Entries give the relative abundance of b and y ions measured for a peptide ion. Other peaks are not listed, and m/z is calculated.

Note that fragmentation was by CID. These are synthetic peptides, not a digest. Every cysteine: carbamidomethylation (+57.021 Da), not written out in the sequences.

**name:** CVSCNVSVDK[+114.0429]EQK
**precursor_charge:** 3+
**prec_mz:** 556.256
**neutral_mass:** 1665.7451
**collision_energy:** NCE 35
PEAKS
260.106;13 b2
275.171;4 y2
323.680;7 y4^2
347.138;16 b3
381.193;6 y5^2
404.214;12 y3
430.727;12 y6^2
474.243;21 y7^2
507.169;3 b4
523.777;16 y8^2
580.799;3 y9^2
621.212;19 b5
632.276;2 b10^2
646.352;9 y4
660.814;11 y10^2
696.798;6 b11^2
704.330;100 y11^2
720.280;12 b6
753.865;6 y12^2
761.379;45 y5
807.312;4 b7
860.447;15 y6
906.381;2 b8
947.479;32 y7
1021.408;2 b9
1046.548;2 y8

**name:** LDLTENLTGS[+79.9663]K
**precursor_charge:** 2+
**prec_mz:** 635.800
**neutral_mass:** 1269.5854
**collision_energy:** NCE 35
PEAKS
229.118;35 b2
293.136;1 y5^2
314.111;20 y2
342.202;38 b3
350.157;2 y6^2
371.133;40 y3
414.679;4 y7^2
443.250;42 b4
465.202;13 y8^2
472.180;84 y4
521.744;76 y9^2
572.293;57 b5
579.258;77 y10^2
585.264;46 y5
686.336;15 b6
699.307;69 y6
799.420;26 b7
828.350;52 y7
900.467;41 b8
929.398;100 y8
957.489;9 b9
1042.482;67 y9
1124.487;4 b10
1157.509;14 y10

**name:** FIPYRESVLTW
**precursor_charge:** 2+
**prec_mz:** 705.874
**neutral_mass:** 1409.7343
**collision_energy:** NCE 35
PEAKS
205.097;2 y1
261.160;7 b2
306.145;10 y2
419.229;5 y3
553.306;2 b9^2
575.798;100 y9^2
603.830;17 b10^2
632.340;1 y10^2
677.377;4 b5
893.452;3 b7
992.520;11 b8
1105.604;13 b9
1150.589;23 y9
1206.652;8 b10

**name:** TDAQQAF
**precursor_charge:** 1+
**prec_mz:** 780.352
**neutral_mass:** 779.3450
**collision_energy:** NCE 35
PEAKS
288.119;2 b3
365.182;6 y3
416.178;10 b4
493.241;3 y4
544.236;39 b5
564.278;6 y5
615.273;100 b6